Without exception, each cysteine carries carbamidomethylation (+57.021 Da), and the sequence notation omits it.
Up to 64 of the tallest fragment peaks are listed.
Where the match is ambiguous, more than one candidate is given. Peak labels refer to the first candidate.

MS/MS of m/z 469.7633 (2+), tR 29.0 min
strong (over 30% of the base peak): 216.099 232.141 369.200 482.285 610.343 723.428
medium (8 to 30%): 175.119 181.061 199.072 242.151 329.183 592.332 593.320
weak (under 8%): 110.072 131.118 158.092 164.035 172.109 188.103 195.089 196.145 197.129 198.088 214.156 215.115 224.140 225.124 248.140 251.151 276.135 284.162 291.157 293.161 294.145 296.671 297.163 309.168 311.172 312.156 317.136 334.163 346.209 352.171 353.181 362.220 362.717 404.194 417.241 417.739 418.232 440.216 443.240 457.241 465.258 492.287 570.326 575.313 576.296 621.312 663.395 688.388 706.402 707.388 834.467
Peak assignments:
175.119	y1 +R
232.141	y2 +G
369.200	y3 +H
482.285	y4 +I
610.343	y5 +Q
723.428	y6 +L
362.220	y6(2+)
216.099	b2 +SQ
329.183	b3 +L
457.241	b4 +Q
570.326	b5 +I
707.388	b6 +H
158.092	y1-NH3
215.115	y2-NH3
352.171	y3-NH3
465.258	y4-NH3
593.320	y5-NH3
297.163	y5-NH3(2+)
706.402	y6-NH3
834.467	y7-NH3
417.739	y7-NH3(2+)
198.088	b2-H2O
199.072	b2-NH3
311.172	b3-H2O
312.156	b3-NH3
440.216	b4-NH3
188.103	a2
195.089	int. HG
214.156	int. QL-CO
242.151	int. QL
251.151	int. IH
110.072	imm(H)
Putative IDs:
1. SQLQIHGR (confidence 99%)
Molecular formula: C39H67N15O12 | Bond coverage: 6 of 7 | Stretches of unproven order: S1-Q2

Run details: Derived from Homo sapiens. Which fragmentation method? HCD.